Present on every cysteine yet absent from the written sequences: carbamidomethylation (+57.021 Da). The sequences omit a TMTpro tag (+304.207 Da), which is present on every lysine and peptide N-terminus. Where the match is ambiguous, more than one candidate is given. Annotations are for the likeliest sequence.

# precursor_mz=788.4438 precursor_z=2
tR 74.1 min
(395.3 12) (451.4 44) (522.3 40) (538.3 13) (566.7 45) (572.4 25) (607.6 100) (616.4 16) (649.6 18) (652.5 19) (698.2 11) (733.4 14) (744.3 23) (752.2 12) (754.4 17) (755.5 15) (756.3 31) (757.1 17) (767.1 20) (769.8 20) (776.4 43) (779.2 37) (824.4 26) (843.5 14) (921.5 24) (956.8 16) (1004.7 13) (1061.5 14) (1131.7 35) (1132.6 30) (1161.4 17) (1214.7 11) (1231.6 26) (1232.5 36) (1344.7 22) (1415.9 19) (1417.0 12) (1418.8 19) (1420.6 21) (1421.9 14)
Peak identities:
m/z 733.4: y7
m/z 1004.7: y10 +TAV
m/z 1214.7: y12 +PI
m/z 607.6: y12++
m/z 572.4: b3 +GPI
m/z 744.3: b5 +TA
m/z 843.5: b6 +V
m/z 1061.5: b8 +AF
m/z 1344.7: b11 +APD
m/z 779.2: precursor-H2O++
Assignment: GPITAVAFAPDGR - 0.99
PTMs: only the fixed ones; Matched intensity: 28%; Backbone bonds with an ion: 6 of 12; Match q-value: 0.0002; Source protein: WD repeat-containing protein 7 (WDR7, Q9Y4E6); Neutral mass: 1574.873 Da; Residues whose order the peaks leave open: P2-I3, T4-A5, A7-F8, A9-D11, G12-R13

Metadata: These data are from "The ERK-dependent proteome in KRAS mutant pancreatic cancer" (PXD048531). The sample originates from Homo sapiens. The digest was prepared with trypsin. MS/MS on Orbitrap Fusion Lumos, fragmentation by CID. MS2 resolution: low (0.5 m/z tolerance).